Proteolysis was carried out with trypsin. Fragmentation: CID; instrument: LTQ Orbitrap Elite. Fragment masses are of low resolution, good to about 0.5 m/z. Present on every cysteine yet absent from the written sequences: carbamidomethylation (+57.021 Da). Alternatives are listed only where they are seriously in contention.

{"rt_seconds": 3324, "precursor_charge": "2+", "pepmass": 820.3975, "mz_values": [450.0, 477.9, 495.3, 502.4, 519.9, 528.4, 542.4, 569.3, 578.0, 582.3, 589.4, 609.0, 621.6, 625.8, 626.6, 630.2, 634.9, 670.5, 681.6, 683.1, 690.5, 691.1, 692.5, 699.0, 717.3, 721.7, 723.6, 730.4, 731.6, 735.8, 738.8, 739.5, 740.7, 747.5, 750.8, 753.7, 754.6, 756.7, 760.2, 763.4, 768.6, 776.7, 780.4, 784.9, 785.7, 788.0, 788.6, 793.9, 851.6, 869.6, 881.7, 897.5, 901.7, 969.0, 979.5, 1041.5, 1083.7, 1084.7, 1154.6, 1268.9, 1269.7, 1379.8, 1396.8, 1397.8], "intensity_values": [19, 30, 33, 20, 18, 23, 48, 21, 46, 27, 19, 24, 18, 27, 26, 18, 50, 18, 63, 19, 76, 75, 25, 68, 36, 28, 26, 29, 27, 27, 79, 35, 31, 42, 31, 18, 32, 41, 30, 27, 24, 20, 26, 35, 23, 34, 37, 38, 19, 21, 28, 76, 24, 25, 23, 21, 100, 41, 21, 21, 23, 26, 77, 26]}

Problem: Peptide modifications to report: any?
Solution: Modifications to report: none.

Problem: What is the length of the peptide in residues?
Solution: Number of residues: 15.

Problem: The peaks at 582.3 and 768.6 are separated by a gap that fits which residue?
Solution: Observed 186.3, residue mass 186.1, matched to tryptophan (W).

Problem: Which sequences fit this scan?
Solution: RGGSHSWEGEANKPK - 0.95

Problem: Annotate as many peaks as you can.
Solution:
495.3  b5+
542.4  b10++
578.0  b11++
582.3  b6+
634.9  b12++
699.0  b13++
747.5  b14++
768.6  b7+
897.5  b8+
1083.7  b10+
1084.7  b10+ 13C
1154.6  b11+
1379.8  b13-NH3+
1396.8  b13+
1397.8  b13+ 13C